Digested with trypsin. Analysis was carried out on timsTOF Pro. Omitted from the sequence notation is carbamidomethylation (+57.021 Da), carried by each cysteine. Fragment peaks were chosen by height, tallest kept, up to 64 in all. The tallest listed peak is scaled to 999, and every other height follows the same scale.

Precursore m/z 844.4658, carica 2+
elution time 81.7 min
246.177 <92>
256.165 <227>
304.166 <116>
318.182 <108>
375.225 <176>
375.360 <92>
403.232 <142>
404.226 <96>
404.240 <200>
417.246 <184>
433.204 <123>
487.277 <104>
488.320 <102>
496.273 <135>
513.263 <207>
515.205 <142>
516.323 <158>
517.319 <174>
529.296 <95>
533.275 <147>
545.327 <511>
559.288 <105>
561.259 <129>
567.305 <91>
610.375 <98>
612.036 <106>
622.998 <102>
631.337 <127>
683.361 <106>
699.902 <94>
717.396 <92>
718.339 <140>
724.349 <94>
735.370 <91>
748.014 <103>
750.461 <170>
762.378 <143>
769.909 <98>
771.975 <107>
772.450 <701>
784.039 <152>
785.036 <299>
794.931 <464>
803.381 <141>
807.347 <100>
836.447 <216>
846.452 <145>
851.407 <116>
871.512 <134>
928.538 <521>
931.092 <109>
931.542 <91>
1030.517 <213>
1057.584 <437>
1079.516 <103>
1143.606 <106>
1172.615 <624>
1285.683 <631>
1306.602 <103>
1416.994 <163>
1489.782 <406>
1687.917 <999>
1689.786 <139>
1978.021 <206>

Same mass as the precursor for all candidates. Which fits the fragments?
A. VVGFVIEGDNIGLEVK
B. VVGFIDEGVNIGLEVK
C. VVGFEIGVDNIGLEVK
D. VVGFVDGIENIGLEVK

B - VVGFIDEGVNIGLEVK.

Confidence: 0.99
Peak assignments: y2 at 246.177 | y3 at 375.225 | y5 at 545.327 | y7 at 772.450 | y8 at 871.512 | y9 at 928.538 | y10 at 1057.584 | y10^2 at 529.296 | y11 at 1172.615 | y12 at 1285.683 | y14 at 1489.782 | y15^2 at 794.931 | b3 at 256.165 | b4 at 403.232 | b5 at 516.323 | b6 at 631.337 | b10 at 1030.517 | b11 at 1143.606 | a5 at 488.320 | p at 1687.917 | int(VGF) at 304.166 | int(GFI) at 318.182 | int(VGFI) at 417.246 | int(GFID) at 433.204